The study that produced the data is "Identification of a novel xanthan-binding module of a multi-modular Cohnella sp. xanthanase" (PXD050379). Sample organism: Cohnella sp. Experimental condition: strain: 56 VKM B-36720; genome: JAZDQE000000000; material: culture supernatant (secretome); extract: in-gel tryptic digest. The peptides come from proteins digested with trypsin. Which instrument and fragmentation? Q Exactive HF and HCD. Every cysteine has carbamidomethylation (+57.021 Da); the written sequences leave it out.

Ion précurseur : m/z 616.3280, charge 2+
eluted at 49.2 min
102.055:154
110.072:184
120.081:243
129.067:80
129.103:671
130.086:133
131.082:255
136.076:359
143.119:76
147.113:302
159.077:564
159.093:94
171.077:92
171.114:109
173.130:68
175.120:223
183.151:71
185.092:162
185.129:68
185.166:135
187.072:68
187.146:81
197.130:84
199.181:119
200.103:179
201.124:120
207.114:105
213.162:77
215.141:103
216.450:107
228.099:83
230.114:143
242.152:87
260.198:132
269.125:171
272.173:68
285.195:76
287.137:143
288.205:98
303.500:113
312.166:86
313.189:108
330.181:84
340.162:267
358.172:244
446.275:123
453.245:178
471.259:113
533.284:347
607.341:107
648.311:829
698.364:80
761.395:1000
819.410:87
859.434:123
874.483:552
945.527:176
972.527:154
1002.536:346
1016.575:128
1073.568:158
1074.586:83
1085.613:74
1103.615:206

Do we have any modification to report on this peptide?
None to report.

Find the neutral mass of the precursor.
First m/z − 1.00728, then × 2: 1230.641 Da.

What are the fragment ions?
102.06 imm. E
129.07 b2
175.12 y1
200.10 b3
230.11 int AAS
269.13 b4-H2O
287.14 b4
288.21 y2
330.18 a5
340.16 b5-H2O
358.17 b5
453.25 b6-H2O
471.26 b6
648.31 y5
761.40 y6
874.48 y7
945.53 y8

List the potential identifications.
GAASALIAECIR
Posterior probability: 99%
Alternatives: none in contention
Looks chimeric with: KSAAQLMELIK, 2+, precursor 616.36. Ions: y1 147.11, y2 260.20, b8 859.43, b9 972.53, b10 1085.61, y10 1103.62